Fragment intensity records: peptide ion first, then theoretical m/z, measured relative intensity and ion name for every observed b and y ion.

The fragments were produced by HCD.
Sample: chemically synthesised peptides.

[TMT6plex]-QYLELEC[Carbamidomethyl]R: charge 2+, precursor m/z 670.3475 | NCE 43
175.1190 ... 579 (y1);
335.1496 ... 569 (y2);
358.2288 ... 999 (b1);
464.1922 ... 50 (y3);
521.2921 ... 819 (b2);
577.2762 ... 140 (y4);
634.3762 ... 420 (b3);
706.3188 ... 50 (y5);
763.4188 ... 460 (b4);
819.4029 ... 30 (y6);
876.5028 ... 30 (b5);
982.4662 ... 60 (y7);
1005.5454 ... 10 (b6)

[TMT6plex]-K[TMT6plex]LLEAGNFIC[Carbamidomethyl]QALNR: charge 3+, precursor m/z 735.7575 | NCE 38
175.1190 ... 280 (y1);
289.1619 ... 80 (y2);
294.2177 ... 230 (b1++);
350.7597 ... 360 (b2++);
381.1898 ... 30 (y6++);
402.2459 ... 90 (y3);
407.3018 ... 380 (b3++);
471.8231 ... 789 (b4++);
473.2831 ... 150 (y4);
507.3416 ... 230 (b5++);
535.8524 ... 310 (b6++);
587.4281 ... 120 (b1);
592.8738 ... 999 (b7++);
601.3416 ... 140 (y5);
666.4080 ... 569 (b8++);
700.5121 ... 50 (b2);
722.9500 ... 220 (b9++);
761.3723 ... 539 (y6);
802.9654 ... 70 (b10++);
813.5963 ... 60 (b3);
866.9946 ... 50 (b11++);
874.4564 ... 230 (y7);
902.5132 ... 40 (b12++);
942.6389 ... 90 (b4);
1013.6760 ... 40 (b5);
1016.0767 ... 60 (b14++);
1021.5248 ... 110 (y8);
1070.6974 ... 40 (b6);
1135.5677 ... 60 (y9);
1184.7404 ... 90 (b7);
1192.5891 ... 150 (y10);
1263.6262 ... 150 (y11);
1331.8087 ... 30 (b8);
1392.6688 ... 90 (y12);
1444.8928 ... 10 (b9);
1505.7529 ... 40 (y13);
1618.8370 ... 20 (y14)

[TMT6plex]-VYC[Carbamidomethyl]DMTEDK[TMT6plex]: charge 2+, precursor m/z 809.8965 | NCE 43
329.2386 ... 969 (b1);
376.2757 ... 999 (y1);
491.3027 ... 230 (y2);
492.3019 ... 380 (b2);
620.3453 ... 130 (y3);
652.3326 ... 110 (b3);
721.3929 ... 160 (y4);
767.3596 ... 709 (b4);
852.4334 ... 180 (y5);
898.4000 ... 100 (b5);
967.4604 ... 60 (y6);
999.4477 ... 50 (b6);
1127.4910 ... 40 (y7);
1128.4904 ... 60 (b7);
1243.5172 ... 70 (b8);
1290.5543 ... 60 (y8)